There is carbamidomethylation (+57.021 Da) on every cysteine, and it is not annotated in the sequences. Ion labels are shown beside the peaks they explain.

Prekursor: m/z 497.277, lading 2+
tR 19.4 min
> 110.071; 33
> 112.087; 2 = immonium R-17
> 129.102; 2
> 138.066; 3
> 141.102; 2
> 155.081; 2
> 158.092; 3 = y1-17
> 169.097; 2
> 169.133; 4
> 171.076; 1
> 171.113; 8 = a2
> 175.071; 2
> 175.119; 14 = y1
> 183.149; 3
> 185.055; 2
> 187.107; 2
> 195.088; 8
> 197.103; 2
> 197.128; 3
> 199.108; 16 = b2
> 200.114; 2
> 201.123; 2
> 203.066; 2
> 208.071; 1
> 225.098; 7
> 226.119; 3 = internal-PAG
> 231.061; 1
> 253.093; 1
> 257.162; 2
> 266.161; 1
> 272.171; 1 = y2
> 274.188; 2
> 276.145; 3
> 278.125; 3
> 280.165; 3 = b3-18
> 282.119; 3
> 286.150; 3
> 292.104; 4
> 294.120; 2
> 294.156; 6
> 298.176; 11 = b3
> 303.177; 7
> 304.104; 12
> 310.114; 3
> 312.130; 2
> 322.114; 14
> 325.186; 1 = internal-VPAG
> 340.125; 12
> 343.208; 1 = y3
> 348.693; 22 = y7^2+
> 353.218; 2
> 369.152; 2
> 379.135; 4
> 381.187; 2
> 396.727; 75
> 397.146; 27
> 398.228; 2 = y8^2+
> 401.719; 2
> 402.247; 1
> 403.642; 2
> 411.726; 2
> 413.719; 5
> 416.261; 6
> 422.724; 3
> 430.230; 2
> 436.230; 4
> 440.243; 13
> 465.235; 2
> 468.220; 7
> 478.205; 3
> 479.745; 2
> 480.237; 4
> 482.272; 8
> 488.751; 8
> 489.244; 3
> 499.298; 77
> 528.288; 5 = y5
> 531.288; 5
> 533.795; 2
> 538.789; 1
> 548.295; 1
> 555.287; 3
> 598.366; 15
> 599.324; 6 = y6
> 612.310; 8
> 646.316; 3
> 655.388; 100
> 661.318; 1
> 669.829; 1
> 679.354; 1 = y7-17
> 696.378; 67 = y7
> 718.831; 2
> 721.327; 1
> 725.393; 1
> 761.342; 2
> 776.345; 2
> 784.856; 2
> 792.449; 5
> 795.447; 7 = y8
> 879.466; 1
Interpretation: TPVPAGQAPR
Estimated confidence: secure
Next best: none found
Calculated monoisotopic mass: 992.5403 Da
Matched intensity: 23%
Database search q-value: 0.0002
Probably co-isolated: DSHGVPQVR/2 at m/z 497.76, with b2 203.066, y2 274.188, b3 340.125, b4 397.146, y3 402.247, y4 499.298, y5 598.366, y6 655.388, b7 721.327, y7 792.449

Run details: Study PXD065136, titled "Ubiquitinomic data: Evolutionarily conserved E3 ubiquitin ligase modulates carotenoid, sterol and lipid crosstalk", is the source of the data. The sample under study is from Phaffia rhodozyma. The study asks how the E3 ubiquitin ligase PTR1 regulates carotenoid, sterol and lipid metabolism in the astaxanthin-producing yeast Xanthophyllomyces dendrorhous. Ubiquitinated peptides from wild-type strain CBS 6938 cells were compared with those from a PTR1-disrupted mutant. The sample: strain: CBS 6938; genotype: wild type; material: cells; time: 12 h culture; extract: K-ε-GG ubiquitin remnant peptide enrichment. Digestion: trypsin. Run on Q Exactive HF-X, fragmented with HCD.